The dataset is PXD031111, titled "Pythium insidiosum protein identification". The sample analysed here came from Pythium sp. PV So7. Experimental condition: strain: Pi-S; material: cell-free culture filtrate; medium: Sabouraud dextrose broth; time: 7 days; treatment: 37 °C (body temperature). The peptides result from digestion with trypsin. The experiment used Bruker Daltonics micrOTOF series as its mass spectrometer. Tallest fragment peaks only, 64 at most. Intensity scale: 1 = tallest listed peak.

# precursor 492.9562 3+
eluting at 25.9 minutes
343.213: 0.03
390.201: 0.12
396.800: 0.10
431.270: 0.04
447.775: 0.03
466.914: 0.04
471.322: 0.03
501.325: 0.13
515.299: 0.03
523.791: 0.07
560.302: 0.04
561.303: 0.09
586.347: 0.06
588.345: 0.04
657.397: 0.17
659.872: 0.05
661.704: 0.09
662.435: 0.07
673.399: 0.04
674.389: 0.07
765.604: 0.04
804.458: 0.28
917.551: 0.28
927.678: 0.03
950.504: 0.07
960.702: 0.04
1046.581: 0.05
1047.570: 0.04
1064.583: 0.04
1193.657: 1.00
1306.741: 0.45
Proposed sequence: [Carbamidomethyl]-IIFELFADKVPK - medium
Precursor neutral mass: 1475.847 Da
Assigned peaks:
IFE internal	390.201
b3+	431.270
y4+	471.322
y9++	523.791
b4+	560.302
y5+	586.347
y6+	657.397
b5+	673.399
y7+	804.458
y8+	917.551
y9+	1046.581
y10+	1193.657
y11+	1306.741